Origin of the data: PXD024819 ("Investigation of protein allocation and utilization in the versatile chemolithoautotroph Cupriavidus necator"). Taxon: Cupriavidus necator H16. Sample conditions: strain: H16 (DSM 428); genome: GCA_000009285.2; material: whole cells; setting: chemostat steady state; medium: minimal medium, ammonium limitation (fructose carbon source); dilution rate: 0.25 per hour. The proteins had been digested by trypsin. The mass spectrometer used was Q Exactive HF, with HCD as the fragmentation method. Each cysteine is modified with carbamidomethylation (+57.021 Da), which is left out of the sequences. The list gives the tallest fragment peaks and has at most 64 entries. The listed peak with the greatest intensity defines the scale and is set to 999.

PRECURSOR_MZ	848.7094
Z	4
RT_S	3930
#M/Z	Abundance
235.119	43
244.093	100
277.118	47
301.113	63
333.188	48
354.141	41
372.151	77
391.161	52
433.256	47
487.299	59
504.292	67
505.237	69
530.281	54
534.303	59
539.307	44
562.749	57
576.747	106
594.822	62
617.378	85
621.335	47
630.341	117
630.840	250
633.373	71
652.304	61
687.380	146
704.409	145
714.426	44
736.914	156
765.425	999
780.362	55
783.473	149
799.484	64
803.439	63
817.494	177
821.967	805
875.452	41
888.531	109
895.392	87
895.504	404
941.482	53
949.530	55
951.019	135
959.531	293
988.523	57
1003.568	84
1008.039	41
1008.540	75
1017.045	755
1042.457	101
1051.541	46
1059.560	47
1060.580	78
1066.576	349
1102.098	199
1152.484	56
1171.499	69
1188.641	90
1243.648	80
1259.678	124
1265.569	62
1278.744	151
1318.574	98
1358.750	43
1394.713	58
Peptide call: SIPHVVAIADGQAVDQFIGVLPESGLREFLGR isolated at M+1
Est. probability: 90%
Lower-ranked matches: none found
Chemical formula: C153H244N42O45
Calculated mass: 3389.8096 Da
Intensity explained: 77%
Residues the ladder does not order: S1-V5, D10-G11, P22-R27, E28-R32
Fragment matches: 235.119 internal-PH, 244.093 internal-DQ, 277.118 internal-EF, 301.113 internal-DGQ, 372.151 internal-ADGQ, 391.161 internal-DQF, 433.256 internal-PHVV, 504.292 internal-PHVVA, 534.303 b5+, 594.822 b12++, 617.378 internal-PHVVAI, 621.335 y5+, 630.341 b13++, 630.840 y11++, 633.373 b6+, 687.380 y12++, 704.409 b7+, 736.914 y13++, 765.425 y14++, 799.484 b8-H2O+, 817.494 b8+, 821.967 y15++, 888.531 b9+, 895.504 y16++, 951.019 y17-NH3++, 959.531 y17++, 1008.039 y18-H2O++, 1008.540 y18-NH3++, 1017.045 y18++, 1060.580 b11+, 1066.576 y19++, 1102.098 y20++, 1188.641 b12+, 1243.648 y11-NH3+, 1259.678 b13+, 1358.750 b14+